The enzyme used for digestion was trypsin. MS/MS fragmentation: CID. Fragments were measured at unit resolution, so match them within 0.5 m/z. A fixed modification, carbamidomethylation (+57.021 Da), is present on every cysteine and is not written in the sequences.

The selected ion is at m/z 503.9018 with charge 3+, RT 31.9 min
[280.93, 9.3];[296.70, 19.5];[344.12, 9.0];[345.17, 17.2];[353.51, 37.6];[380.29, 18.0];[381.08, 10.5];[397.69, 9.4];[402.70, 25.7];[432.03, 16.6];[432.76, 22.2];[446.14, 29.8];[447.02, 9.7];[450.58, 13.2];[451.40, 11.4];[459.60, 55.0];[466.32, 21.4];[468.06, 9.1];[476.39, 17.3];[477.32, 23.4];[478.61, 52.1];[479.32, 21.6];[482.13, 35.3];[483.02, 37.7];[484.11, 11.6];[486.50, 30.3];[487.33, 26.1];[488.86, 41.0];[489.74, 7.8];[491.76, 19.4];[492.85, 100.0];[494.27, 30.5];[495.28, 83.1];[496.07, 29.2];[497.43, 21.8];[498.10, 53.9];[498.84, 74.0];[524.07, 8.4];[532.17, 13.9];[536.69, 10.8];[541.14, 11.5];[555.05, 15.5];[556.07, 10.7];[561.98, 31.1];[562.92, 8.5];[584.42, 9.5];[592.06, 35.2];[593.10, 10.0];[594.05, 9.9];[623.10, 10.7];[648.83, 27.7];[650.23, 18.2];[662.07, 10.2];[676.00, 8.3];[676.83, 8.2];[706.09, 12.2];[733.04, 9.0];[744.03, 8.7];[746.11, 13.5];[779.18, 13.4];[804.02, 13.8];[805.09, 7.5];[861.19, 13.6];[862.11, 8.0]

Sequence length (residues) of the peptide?
It has 13 residues.

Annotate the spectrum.
y6++ = 296.70; y7++ = 353.51; b6++ = 402.70; b7++ = 459.60; y9++ = 482.13; y5 = 495.28; prec-H2O+++ = 498.10; b9++ = 536.69; y6 = 592.06; y6 isotope = 593.10

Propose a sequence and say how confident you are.
RFQDWANPGSM(+15.99)GK (prob. 98%)